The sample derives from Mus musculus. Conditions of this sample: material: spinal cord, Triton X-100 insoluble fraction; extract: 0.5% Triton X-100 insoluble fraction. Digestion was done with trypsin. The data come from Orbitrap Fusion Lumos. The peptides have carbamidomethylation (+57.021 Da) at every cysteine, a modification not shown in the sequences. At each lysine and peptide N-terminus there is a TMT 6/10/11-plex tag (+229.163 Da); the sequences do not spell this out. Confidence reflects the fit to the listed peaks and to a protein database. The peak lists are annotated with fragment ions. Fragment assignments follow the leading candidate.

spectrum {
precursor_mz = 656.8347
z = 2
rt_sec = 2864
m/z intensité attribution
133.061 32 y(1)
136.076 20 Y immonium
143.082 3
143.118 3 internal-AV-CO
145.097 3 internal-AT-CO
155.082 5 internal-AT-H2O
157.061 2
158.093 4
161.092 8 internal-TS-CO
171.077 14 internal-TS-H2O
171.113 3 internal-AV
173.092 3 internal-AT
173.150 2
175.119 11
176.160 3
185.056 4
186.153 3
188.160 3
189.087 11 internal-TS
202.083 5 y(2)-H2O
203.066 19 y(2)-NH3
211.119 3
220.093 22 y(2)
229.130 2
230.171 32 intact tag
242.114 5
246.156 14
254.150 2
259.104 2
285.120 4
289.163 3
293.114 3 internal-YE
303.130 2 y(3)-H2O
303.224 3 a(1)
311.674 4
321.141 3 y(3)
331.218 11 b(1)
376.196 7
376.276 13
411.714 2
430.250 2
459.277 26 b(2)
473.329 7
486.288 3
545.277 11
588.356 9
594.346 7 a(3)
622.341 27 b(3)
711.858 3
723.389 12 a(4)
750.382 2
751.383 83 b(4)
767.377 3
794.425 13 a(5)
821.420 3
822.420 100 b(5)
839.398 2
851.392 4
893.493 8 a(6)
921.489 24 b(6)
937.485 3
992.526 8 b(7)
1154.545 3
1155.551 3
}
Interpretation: TQYEAVATSN (0.99)
PTMs: only the fixed ones
Elemental formula: C53[13C]4H90N13[15N]O21
Monoisotopic mass: 1311.6510 Da
Error: +3.0 ppm
Share of listed intensity explained: 77%
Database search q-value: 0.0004
Measured neutral mass: 1311.655 Da
Termini: one end was not made by the enzyme
Residues whose order the peaks leave open: none